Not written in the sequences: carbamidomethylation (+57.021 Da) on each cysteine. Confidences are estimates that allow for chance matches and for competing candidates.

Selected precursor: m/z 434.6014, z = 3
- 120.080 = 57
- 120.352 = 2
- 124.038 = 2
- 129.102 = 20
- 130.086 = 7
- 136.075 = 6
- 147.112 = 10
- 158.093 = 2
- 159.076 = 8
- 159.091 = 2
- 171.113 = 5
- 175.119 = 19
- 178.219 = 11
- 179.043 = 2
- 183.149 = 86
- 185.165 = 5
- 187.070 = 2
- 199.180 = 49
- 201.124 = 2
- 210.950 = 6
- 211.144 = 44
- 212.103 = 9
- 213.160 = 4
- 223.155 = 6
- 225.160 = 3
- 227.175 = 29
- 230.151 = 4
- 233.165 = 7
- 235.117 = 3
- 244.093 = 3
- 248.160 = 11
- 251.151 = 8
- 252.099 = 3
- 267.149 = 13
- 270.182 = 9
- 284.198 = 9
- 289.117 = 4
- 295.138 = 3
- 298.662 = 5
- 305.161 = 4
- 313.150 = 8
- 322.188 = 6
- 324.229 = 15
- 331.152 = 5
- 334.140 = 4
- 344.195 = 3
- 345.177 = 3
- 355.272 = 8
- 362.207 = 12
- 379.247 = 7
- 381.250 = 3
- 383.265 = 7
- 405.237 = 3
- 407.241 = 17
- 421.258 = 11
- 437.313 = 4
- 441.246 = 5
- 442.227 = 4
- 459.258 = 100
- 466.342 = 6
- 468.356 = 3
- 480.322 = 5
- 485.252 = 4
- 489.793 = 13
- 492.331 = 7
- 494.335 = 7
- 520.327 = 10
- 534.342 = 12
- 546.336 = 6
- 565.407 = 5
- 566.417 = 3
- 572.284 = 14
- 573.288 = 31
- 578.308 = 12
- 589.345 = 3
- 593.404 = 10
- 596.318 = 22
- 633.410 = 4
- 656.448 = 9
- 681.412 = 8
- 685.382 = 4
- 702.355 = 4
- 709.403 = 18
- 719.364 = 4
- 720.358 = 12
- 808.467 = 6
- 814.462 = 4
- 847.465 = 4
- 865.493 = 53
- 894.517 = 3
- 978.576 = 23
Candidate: PLLLGVLHPNTK
P(correct): 99%
Could also be: -
Modifications: none; Molecular formula: C61H104N16O15; Monoisotopic mass: 1300.7867 Da; Mass error: -3.3 ppm; Intensity explained: 66%; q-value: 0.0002; Protein match: Adipocyte plasma membrane-associated protein (APMAP, Q9HDC9); Residues: 76-87; Protein's organism: Homo sapiens; Specificity: one end was not made by the enzyme
Peak annotations: 129.102 y1-H2O, 130.086 y1-NH3, 147.112 y1, 171.113 internal LG, 183.149 a2, 185.165 internal VL-CO, 199.180 internal LL-CO, 211.144 b2, 212.103 internal PN, 213.160 internal VL, 223.155 internal LH-CO, 227.175 internal LL, 230.151 y2-H2O, 235.117 internal HP, 248.160 y2, 251.151 internal LH, 270.182 internal LGV, 284.198 internal LLG, 298.662 y5++, 313.150 internal PNT, 324.229 b3, 344.195 y3-H2O, 345.177 y3-NH3, 362.207 y3, 383.265 internal LLGV, 407.241 internal GVLH, 437.313 b4, 441.246 y4-H2O, 442.227 y4-NH3, 459.258 y4, 466.342 a5, 489.793 y9++, 494.335 b5, 546.336 y10++, 565.407 a6, 578.308 y5-H2O, 593.404 b6, 596.318 y5, 709.403 y6, 808.467 y7, 865.493 y8, 978.576 y9

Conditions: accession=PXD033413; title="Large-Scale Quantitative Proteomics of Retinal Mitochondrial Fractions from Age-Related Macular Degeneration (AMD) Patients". The origin of the sample is Homo sapiens. Recorded for this sample: material: retinal pigment epithelium, organelle-enriched fraction; clinical group: early AMD (Minnesota Grading System stage 2). Cleaved with trypsin. Recorded on Orbitrap Fusion Lumos.